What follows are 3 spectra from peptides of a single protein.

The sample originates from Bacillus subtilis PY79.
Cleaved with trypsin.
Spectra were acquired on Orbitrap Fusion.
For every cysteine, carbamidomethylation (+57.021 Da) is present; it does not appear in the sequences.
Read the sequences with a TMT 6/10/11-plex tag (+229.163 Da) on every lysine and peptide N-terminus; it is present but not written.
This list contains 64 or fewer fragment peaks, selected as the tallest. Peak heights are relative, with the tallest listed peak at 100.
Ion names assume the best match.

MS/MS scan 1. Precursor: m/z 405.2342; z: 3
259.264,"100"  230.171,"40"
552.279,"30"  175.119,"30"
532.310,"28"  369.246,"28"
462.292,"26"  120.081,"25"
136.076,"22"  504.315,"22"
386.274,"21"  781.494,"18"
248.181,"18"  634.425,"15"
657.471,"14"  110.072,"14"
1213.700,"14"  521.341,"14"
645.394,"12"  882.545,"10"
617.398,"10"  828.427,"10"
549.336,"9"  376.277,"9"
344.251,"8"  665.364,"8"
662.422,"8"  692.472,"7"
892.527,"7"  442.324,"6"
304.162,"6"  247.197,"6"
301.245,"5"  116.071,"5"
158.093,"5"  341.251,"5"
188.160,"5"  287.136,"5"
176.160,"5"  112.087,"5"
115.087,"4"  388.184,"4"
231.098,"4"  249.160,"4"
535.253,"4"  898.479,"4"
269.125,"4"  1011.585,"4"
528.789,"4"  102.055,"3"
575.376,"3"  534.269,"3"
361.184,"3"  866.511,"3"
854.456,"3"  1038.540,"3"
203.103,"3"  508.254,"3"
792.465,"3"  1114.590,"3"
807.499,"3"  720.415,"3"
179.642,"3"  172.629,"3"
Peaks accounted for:
- 175.12: y1
- 304.16: y2
- 552.28: y4
- 665.36: y5
- 828.43: y6
- 386.27: b1
- 549.34: b2
- 662.42: b3
- 158.09: y1-NH3
- 287.14: y2-NH3
- 388.18: y3-NH3
- 534.27: y4-H2O
- 535.25: y4-NH3
- 532.31: b2-NH3
- 645.39: b3-NH3
- 792.47: b4-NH3
- 892.53: b5-H2O
- 521.34: a2
- 634.43: a3
- 1213.70: precursor
- 102.06: imm(E)
- 112.09: imm(R-NH3)
- 120.08: imm(F)
- 136.08: imm(Y)
- 230.17: intact tag
Proposed sequence: RYIFTER
Confidence: 99%

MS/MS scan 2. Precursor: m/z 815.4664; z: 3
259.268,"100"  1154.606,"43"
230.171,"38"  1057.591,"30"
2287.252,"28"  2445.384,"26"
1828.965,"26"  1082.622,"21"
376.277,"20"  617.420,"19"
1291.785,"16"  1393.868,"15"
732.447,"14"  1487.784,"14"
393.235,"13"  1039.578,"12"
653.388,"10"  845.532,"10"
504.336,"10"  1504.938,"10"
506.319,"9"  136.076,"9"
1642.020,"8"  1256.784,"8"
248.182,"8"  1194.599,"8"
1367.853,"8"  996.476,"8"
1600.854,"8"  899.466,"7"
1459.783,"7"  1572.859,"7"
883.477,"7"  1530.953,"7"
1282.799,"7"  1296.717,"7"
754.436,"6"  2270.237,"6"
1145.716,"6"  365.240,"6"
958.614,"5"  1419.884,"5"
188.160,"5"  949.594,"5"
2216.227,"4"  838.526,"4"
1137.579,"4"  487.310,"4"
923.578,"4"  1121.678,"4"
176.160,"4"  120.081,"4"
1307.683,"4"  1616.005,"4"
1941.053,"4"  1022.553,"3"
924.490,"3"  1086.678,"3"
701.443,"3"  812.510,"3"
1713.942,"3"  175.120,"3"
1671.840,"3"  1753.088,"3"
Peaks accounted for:
- 376.28: y1
- 504.34: y2
- 617.42: y3
- 732.45: y4
- 845.53: y5
- 958.61: y6
- 1121.68: y7
- 1291.79: y9
- 393.24: b1
- 506.32: b2
- 653.39: b3
- 754.44: b4
- 883.48: b5
- 1039.58: b6
- 487.31: y2-NH3
- 1022.55: b6-NH3
- 365.24: a1
- 120.08: imm(F)
- 136.08: imm(Y)
- 230.17: intact tag
Proposed sequence: YIFTERNGIYIIDLQK
Confidence: 99%

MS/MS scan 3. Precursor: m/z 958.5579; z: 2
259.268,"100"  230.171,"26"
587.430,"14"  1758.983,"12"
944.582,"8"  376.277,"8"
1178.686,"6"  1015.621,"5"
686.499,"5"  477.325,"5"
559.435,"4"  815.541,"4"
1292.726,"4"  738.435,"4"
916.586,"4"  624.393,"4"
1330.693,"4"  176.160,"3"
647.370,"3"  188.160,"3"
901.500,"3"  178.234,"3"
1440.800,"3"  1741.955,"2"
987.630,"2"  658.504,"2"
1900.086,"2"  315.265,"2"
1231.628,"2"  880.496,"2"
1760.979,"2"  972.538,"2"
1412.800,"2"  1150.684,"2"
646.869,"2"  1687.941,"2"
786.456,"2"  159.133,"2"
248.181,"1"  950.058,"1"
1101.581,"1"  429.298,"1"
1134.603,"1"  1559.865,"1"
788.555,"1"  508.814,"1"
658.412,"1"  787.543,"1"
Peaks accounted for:
- 376.28: y1
- 477.33: y2
- 624.39: y3
- 738.44: y4
- 901.50: y5
- 972.54: y6
- 1101.58: y7
- 587.43: b1
- 686.50: b2
- 815.54: b3
- 944.58: b4
- 1015.62: b5
- 1178.69: b6
- 1292.73: b7
- 646.87: b7^2+
- 559.44: a1
- 658.50: a2
- 787.54: a3
- 916.59: a4
- 987.63: a5
- 1150.68: a6
- 230.17: intact tag
Proposed sequence: KVEEAYNFTK
Confidence: 99%

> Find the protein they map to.
Small ribosomal subunit protein uS2 (rpsB, P21464).

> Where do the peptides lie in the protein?
RYIFTER (29-35), YIFTERNGIYIIDLQK (30-45), KVEEAYNFTK (49-58).

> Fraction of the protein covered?
27 out of 246 residues (11%).